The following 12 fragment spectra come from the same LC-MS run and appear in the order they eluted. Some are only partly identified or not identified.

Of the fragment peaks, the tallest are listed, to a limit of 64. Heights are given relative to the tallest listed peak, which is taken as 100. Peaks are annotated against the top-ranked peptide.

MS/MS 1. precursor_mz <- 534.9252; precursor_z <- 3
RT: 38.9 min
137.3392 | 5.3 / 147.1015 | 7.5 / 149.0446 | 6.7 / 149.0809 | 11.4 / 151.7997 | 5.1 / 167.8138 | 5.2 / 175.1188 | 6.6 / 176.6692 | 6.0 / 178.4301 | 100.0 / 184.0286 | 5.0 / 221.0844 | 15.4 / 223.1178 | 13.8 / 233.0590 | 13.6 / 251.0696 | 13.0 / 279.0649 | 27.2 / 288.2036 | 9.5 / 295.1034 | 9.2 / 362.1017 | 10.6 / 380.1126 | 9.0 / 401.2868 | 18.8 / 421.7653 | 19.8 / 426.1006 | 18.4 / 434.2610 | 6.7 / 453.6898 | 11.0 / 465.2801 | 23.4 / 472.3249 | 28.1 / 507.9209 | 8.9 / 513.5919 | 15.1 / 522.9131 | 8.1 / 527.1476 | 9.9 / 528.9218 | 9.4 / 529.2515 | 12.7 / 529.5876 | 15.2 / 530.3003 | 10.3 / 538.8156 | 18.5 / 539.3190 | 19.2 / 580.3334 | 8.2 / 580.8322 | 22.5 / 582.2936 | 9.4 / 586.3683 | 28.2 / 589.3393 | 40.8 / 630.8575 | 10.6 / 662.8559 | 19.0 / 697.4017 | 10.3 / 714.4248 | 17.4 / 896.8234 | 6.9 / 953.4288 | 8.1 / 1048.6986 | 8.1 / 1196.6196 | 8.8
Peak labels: 175.1188 [y1], 288.2036 [y2], 401.2868 [y3], 472.3249 [y4], 586.3683 [y5], 714.4248 [y6], 421.7653 [y7^2], 465.2801 [y8^2], 538.8156 [y9^2], 589.3393 [y10^2], 662.8559 [y11^2], 279.0649 [b2], 426.1006 [b3], 527.1476 [b4], 697.4017 [y6-17], 530.3003 [y9-17^2], 580.3334 [y10-18^2], 630.8575 [y11-64^2], 362.1017 [b3-64], 251.0696 [a2], 513.5919 [prec-64^3], 528.9218 [prec-18^3], 529.2515 [prec-17^3], 529.5876 [prec-17^3 M+1], 539.3190 [y9^2 M+1]
Call: M(+31.99)DM(+15.99)TFSKQNALLR
Confidence in the match: 90%
Mods: dioxidation on M1 and oxidation on M3 | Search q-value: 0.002

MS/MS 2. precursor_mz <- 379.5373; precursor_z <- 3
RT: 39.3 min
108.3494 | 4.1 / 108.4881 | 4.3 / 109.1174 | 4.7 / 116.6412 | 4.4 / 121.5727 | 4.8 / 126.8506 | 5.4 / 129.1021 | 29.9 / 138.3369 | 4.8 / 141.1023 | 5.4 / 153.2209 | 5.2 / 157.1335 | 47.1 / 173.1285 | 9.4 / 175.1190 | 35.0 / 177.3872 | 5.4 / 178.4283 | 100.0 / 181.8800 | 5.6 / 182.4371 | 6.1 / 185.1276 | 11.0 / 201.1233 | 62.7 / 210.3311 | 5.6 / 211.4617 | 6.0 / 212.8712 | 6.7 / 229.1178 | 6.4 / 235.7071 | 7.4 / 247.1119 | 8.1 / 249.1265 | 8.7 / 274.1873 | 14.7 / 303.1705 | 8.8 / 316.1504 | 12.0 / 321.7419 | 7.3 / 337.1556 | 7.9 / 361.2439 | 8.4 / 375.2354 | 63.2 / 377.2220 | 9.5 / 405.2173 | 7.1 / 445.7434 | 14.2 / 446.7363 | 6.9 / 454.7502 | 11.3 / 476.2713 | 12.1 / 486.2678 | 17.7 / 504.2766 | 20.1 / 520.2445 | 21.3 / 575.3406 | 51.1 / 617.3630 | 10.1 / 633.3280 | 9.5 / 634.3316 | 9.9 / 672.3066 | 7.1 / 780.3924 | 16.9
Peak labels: 175.1190 [y1], 274.1873 [y2], 375.2354 [y3], 504.2766 [y4], 617.3630 [y5], 780.3924 [y6], 454.7502 [y7^2], 229.1178 [b2], 520.2445 [b4], 633.3280 [b5], 486.2678 [y4-18], 445.7434 [y7-18^2], 201.1233 [a2], 405.2173 [internal LKM(+31.99)]
Call: DLKM(+31.99)LETVR
Confidence in the match: 90%
Mods: dioxidation on M4 | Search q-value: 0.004

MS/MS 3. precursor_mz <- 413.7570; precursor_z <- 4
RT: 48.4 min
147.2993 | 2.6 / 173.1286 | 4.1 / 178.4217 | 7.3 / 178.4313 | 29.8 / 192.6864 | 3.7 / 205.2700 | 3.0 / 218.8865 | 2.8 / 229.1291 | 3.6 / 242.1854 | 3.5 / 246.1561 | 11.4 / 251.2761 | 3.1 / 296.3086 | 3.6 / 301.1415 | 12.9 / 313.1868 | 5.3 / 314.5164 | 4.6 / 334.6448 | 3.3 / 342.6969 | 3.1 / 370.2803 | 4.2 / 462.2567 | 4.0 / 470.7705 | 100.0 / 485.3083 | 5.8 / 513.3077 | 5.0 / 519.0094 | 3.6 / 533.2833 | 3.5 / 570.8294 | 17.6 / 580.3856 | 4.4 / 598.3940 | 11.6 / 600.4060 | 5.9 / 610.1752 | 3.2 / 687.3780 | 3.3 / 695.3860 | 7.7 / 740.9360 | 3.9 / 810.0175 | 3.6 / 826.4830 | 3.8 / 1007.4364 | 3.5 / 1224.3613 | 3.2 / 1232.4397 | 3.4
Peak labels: 246.1561 [y2], 687.3780 [y6], 470.7705 [y8^2], 570.8294 [y10^2], 513.3077 [y14^3], 242.1854 [b2], 598.3940 [b6], 229.1291 [y2-17], 462.2567 [y8-17^2], 580.3856 [b6-18], 313.1868 [internal LQA], 695.3860 [internal PRLQAE]
Call: IKGVISIPRLQAEAR as its M+1 isotope
Confidence in the match: 99%
Mods: none | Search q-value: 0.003

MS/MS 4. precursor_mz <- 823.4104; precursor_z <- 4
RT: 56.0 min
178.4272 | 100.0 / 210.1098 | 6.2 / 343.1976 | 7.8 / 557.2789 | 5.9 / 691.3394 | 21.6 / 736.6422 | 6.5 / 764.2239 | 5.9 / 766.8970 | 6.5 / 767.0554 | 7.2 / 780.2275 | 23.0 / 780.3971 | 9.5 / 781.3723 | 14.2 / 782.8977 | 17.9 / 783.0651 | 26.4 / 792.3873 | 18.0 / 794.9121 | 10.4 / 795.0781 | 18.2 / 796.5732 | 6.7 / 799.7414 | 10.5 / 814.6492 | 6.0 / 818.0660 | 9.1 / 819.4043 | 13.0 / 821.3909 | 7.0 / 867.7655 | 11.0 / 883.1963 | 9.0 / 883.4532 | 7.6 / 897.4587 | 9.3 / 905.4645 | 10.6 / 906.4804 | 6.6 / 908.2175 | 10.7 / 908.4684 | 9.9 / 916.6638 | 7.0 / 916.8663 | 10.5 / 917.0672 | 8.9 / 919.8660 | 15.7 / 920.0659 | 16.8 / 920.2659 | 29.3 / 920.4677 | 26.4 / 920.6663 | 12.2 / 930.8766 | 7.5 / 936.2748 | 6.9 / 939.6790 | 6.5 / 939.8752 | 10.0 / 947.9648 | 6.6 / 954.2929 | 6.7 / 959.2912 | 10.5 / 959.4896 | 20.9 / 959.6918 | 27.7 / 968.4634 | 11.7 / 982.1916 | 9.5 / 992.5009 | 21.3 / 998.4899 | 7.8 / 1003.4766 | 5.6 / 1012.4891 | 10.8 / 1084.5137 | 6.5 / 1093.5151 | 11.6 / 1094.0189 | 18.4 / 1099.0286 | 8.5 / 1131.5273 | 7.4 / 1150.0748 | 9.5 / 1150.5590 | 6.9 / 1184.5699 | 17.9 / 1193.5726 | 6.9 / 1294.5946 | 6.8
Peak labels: 691.3394 [y5], 792.3873 [y6], 905.4645 [y7], 992.5009 [y8], 968.4634 [b19^2], 1093.5151 [b21^2], 1150.0748 [b22^2], 1193.5726 [b23^2], 1003.4766 [b20-17^2], 1084.5137 [b21-18^2], 1184.5699 [b23-18^2], 1094.0189 [b21^2 M+1]
Call: AGVETTTPSKQSNNKYAASSYLSLTPEQW(+3.99)K
Confidence in the match: 35%
Next best: none of these - 65%

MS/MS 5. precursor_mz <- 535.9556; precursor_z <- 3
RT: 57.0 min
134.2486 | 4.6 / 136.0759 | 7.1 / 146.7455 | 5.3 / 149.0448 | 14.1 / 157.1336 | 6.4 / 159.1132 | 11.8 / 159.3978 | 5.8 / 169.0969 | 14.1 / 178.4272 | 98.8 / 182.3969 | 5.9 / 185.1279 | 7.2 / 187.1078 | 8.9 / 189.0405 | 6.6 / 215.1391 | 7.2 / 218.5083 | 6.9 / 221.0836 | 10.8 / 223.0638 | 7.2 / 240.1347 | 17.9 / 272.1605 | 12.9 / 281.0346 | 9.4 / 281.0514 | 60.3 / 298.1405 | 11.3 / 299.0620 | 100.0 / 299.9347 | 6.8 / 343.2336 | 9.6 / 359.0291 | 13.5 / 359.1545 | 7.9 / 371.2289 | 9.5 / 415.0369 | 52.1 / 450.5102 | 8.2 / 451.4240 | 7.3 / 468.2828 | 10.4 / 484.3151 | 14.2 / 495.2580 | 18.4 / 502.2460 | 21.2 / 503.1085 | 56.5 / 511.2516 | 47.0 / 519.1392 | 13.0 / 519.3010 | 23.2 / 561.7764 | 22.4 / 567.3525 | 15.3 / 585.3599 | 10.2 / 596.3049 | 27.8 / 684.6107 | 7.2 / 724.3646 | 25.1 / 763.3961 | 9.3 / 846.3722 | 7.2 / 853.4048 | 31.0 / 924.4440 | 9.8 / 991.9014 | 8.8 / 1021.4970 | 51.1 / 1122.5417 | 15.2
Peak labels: 169.0969 [y2^2], 495.2580 [y4], 596.3049 [y5], 724.3646 [y6], 853.4048 [y7], 924.4440 [y8], 1021.4970 [y9], 511.2516 [y9^2], 1122.5417 [y10], 561.7764 [y10^2], 187.1078 [b2], 371.2289 [b4], 484.3151 [b5], 585.3599 [b6], 502.2460 [y9-18^2], 240.1347 [b3-18], 567.3525 [b6-18], 159.1132 [a2], 343.2336 [a4], 272.1605 [internal SAL], 298.1405 [internal PAE], 359.1545 [internal EQT]
Call: VSALLTPAEQTGTW(+3.99)K
Confidence in the match: 75%
Next best: none of these - 25%

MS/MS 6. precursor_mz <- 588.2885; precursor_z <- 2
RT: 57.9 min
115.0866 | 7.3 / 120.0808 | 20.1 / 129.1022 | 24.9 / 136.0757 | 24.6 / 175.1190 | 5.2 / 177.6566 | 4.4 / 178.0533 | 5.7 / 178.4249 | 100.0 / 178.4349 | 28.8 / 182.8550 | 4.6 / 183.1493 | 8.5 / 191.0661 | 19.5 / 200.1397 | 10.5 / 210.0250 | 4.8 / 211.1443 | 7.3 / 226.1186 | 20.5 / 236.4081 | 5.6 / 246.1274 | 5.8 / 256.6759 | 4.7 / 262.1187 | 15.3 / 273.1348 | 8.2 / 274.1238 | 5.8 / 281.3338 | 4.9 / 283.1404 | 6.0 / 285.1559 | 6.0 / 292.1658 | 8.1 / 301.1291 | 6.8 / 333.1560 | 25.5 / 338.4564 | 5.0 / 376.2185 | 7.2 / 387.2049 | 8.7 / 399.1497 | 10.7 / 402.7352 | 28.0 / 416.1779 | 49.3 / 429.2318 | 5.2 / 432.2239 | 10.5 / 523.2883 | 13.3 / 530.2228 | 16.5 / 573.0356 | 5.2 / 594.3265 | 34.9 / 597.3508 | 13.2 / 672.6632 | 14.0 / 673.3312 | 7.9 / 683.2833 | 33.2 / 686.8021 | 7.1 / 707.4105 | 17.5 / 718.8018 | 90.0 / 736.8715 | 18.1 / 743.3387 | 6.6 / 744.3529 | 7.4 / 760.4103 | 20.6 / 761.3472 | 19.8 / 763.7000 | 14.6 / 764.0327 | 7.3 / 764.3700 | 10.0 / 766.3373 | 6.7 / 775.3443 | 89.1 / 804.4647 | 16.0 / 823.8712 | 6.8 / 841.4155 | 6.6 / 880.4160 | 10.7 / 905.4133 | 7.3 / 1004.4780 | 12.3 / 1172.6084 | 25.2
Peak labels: 191.0661 [y2], 416.1779 [y4], 530.2228 [y5], 744.3529 [y7], 262.1187 [b2], 333.1560 [b3], 432.2239 [b4], 399.1497 [y4-17], 120.0808 [Imm-F]
Call: FNAVLTNPQGD
Confidence in the match: 99%
Mods: none | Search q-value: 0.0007

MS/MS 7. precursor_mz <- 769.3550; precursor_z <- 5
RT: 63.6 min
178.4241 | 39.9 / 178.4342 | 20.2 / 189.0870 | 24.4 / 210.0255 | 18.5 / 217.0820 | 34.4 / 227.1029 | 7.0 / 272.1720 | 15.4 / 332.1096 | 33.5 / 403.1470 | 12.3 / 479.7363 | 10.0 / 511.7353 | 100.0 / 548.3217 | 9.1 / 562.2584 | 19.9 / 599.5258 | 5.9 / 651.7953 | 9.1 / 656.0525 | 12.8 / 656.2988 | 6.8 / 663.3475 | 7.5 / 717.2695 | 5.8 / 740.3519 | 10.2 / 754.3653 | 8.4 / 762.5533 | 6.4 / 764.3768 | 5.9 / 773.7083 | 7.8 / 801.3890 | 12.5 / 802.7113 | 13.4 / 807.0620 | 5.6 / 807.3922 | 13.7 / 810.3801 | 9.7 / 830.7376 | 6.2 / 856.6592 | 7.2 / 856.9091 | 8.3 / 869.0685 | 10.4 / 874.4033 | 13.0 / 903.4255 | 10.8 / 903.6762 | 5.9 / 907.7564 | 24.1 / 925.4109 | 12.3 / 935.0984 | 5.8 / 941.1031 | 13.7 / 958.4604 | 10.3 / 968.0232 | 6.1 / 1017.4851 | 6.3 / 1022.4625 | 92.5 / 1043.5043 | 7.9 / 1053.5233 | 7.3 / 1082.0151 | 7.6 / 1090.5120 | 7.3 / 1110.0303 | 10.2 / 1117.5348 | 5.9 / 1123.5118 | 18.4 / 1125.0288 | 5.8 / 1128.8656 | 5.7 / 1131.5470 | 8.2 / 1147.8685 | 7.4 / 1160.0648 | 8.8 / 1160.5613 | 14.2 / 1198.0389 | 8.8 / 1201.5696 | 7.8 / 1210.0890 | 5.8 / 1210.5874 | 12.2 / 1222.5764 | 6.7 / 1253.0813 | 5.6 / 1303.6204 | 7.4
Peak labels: 272.1720 [y2], 548.3217 [y4], 663.3475 [y5], 810.3801 [y6], 925.4109 [y7], 1022.4625 [y8], 511.7353 [y8^2], 1123.5118 [y9], 562.2584 [y9^2], 1222.5764 [y10], 217.0820 [b2], 332.1096 [b3], 403.1470 [b4], 717.2695 [b8], 1198.0389 [b22^2], 874.4033 [b24^3], 941.1031 [b26^3], 958.4604 [y8-64], 479.7363 [y8-64^2], 189.0870 [a2], 227.1029 [internal PE]
Call: SEDAGGAEGETPHMLLRPHVFM(+31.99)PEVTPDM(+15.99)DYLPR
Confidence in the match: 20%
Next best: SEDAGGAEGETPHM(+31.99)LLRPHVFMPEVTPDM(+15.99)DYLPR - 15%; none of these - 65%
Too few site-determining ions to place the modification firmly.

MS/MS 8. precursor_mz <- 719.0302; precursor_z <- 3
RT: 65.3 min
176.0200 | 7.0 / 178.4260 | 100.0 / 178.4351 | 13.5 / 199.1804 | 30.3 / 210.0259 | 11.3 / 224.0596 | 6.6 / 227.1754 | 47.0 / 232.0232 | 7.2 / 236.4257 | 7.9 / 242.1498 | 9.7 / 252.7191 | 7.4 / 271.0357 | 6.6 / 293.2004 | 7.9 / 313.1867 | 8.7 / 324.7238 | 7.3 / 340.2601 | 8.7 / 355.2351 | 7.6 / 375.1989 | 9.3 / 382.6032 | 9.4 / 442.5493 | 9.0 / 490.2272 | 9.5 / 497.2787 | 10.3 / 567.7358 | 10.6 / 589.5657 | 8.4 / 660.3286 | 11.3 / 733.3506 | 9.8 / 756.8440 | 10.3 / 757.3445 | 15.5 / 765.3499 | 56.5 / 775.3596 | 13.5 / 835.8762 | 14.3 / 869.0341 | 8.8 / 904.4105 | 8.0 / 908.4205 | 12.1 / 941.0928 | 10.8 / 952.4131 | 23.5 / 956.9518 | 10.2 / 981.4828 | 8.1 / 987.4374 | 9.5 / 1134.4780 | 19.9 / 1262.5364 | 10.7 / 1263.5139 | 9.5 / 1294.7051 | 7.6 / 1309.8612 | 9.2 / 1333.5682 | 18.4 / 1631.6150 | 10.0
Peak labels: 375.1989 [y3], 490.2272 [y4], 660.3286 [y6], 775.3596 [y7], 904.4105 [y8], 987.4374 [y9], 1134.4780 [y10], 567.7358 [y10^2], 1262.5364 [y11], 1333.5682 [y12], 765.3499 [y14^2], 908.4205 [y17^2], 227.1754 [b2], 340.2601 [b3], 757.3445 [y7-18], 733.3506 [y14-64^2], 756.8440 [y14-17^2], 835.8762 [y16-17^2], 199.1804 [a2], 242.1498 [internal LQ], 355.2351 [internal LLQ]
Call: ILLQGTPVAQM(+15.99)T(-18.01)EDAVDAER
Confidence in the match: 80%
Next best: ILLQGTPVAQM(+15.99)TE(-18.01)DAVDAER - 5%; none of these - 15%
Too few site-determining ions to place the modification firmly.

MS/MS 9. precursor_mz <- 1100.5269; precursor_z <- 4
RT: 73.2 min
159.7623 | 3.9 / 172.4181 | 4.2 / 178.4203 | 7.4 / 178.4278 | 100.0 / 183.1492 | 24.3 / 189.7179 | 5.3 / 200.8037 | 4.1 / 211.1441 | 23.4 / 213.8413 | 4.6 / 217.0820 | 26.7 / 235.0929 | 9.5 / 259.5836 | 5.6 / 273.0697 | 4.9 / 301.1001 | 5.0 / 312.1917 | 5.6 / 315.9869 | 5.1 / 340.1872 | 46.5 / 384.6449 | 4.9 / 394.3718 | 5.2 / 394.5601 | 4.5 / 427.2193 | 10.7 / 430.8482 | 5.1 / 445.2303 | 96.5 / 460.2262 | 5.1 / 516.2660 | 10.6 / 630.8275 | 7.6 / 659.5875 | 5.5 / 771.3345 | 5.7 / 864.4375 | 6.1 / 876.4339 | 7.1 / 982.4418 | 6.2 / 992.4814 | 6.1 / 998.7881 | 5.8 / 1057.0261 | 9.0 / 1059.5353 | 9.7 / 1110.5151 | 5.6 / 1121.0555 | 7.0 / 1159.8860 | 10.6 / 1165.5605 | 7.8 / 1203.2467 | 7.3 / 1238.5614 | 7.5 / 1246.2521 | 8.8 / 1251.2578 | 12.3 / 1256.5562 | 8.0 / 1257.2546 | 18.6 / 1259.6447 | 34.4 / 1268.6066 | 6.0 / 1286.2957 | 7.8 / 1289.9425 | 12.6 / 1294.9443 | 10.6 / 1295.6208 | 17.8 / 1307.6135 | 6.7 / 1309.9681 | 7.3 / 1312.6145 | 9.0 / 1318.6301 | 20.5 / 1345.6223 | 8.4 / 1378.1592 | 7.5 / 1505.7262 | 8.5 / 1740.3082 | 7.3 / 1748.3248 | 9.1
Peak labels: 235.0929 [y2], 445.2303 [y4], 516.2660 [y5], 1059.5353 [b9], 1259.6447 [b11], 864.4375 [b15^2], 1121.0555 [b19^2], 1505.7262 [b25^2], 1165.5605 [b29^3], 1257.2546 [b31^3], 1294.9443 [b32^3], 1318.6301 [b33^3], 217.0820 [y2-18], 427.2193 [y4-18], 340.1872 [internal LPE], 460.2262 [internal QM(+15.99)LA]
Call: EKESQDKTLSLPELEQQQEQQQEQQQEQVQM(+15.99)LAPLES as its M+1 isotope
Confidence in the match: 10%
Next best: EKESQDKTLSLPELEQ(+0.98)QQEQQQEQQQEQVQM(+15.99)LAPLES - 10%; EKESQDKTLSLPELEQQQEQ(+0.98)QQEQQQEQVQM(+15.99)LAPLES - 10%; EKESQDKTLSLPELEQQQEQQQEQQQ(+0.98)EQVQM(+15.99)LAPLES - 10%; none of these - 60%

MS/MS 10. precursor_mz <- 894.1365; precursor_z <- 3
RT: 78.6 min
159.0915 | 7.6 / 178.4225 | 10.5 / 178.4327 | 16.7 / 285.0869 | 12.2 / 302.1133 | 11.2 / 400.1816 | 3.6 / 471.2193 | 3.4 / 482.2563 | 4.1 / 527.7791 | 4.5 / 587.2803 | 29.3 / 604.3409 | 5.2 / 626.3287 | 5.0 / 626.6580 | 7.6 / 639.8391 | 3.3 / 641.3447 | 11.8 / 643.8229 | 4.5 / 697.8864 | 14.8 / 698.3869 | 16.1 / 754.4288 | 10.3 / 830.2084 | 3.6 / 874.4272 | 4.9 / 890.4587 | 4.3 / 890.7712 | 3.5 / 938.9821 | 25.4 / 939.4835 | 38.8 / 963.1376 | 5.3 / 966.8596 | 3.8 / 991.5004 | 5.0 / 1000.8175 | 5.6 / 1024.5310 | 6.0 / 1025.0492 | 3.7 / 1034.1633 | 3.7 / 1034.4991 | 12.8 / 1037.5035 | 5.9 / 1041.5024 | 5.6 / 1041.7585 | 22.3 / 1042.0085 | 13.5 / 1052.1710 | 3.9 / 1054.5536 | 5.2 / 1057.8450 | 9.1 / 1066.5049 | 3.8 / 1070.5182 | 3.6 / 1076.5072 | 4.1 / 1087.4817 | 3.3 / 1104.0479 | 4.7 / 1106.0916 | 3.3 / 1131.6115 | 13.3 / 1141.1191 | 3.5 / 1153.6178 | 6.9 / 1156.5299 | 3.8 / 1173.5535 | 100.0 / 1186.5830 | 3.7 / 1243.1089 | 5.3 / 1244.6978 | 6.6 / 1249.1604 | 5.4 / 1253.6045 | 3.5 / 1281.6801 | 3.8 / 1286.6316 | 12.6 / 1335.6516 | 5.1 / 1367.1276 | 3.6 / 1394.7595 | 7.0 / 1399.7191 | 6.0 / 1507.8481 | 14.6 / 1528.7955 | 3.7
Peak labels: 874.4272 [y7], 1076.5072 [y8], 1173.5535 [y9], 587.2803 [y9^2], 1286.6316 [y10], 643.8229 [y10^2], 1399.7191 [y11], 1141.1191 [y19^2], 400.1816 [b4], 471.2193 [b5], 1054.5536 [b10], 527.7791 [b10^2], 1153.6178 [b11], 1281.6801 [b12], 641.3447 [b12^2], 1394.7595 [b13], 697.8864 [b13^2], 1507.8481 [b14], 754.4288 [b14^2], 1156.5299 [y9-17], 159.0915 [Imm-W], 698.3869 [b13^2 M+1]
Call: SPSQADINKIVQILPW(+15.99)EQNEQVK
Confidence in the match: 40%
Next best: none of these - 60%

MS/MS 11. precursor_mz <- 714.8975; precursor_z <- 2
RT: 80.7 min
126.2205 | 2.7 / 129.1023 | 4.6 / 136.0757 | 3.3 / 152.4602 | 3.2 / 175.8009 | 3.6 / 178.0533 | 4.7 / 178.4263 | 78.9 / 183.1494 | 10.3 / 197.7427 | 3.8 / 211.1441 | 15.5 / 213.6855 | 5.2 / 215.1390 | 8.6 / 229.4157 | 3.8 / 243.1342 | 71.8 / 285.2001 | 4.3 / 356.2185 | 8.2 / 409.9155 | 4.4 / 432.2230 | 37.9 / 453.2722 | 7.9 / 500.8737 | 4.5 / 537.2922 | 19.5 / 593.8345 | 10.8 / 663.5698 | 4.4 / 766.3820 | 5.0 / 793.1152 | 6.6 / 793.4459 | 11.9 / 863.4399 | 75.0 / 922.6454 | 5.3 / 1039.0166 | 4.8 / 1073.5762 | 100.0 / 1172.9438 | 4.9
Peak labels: 766.3820 [y7], 863.4399 [y8], 432.2230 [y8^2], 1073.5762 [y10], 537.2922 [y10^2], 593.8345 [y11^2], 243.1342 [b2], 356.2185 [b3], 453.2722 [b4], 215.1390 [a2], 183.1494 [internal IP-28], 211.1441 [internal IP]
Call: IEIPLPFGGKSS(+27.99)R
Confidence in the match: 20%
Next best: IEIPLPFGGKS(+27.99)SR - 20%; none of these - 60%
Too few site-determining ions to place the modification firmly.

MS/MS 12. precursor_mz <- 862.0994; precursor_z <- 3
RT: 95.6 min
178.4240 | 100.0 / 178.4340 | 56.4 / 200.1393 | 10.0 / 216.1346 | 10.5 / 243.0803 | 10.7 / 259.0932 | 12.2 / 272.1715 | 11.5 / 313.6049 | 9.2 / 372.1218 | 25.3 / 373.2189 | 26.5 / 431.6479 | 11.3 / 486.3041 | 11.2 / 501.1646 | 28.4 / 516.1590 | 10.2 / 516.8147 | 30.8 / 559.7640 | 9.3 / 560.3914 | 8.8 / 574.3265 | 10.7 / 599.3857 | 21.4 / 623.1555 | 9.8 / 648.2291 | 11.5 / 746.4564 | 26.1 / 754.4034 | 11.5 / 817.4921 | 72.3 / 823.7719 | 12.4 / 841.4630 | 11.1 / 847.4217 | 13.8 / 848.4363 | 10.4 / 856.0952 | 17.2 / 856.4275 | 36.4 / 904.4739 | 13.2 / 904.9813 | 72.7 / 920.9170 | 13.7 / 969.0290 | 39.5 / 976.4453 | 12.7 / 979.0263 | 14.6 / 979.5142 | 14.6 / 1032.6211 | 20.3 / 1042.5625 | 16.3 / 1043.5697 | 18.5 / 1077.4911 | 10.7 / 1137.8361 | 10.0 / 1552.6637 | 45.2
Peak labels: 272.1715 [y2], 373.2189 [y3], 486.3041 [y4], 599.3857 [y5], 746.4564 [y6], 817.4921 [y7], 1032.6211 [y9], 516.8147 [y9^2], 574.3265 [y10^2], 754.4034 [y13^2], 904.9813 [y16^2], 969.0290 [y17^2], 1042.5625 [y18^2], 243.0803 [b2], 372.1218 [b3], 501.1646 [b4], 648.2291 [b5], 976.4453 [b8], 1077.4911 [b9], 1552.6637 [b13], 856.0952 [prec-18^3], 856.4275 [prec-17^3], 200.1393 [internal KA], 216.1346 [internal KS], 259.0932 [internal EE]
Call: C(+39.99)VEEFKSLTSC(+57.02)LDSKAFLLTPR
Confidence in the match: 75%
Next best: none of these - 25%

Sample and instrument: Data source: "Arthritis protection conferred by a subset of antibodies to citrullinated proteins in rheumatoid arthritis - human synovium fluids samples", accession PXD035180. The sample material stems from Homo sapiens. Synovial fluid from rheumatoid arthritis patients was subjected to immunoprecipitation with monoclonal anti-citrullinated protein antibodies (E4, L2, and the non-citrulline-binding mutant E4m) to identify captured proteins. Digestion protease: trypsin. Recorded with HCD fragmentation (instrument: Orbitrap Fusion Lumos).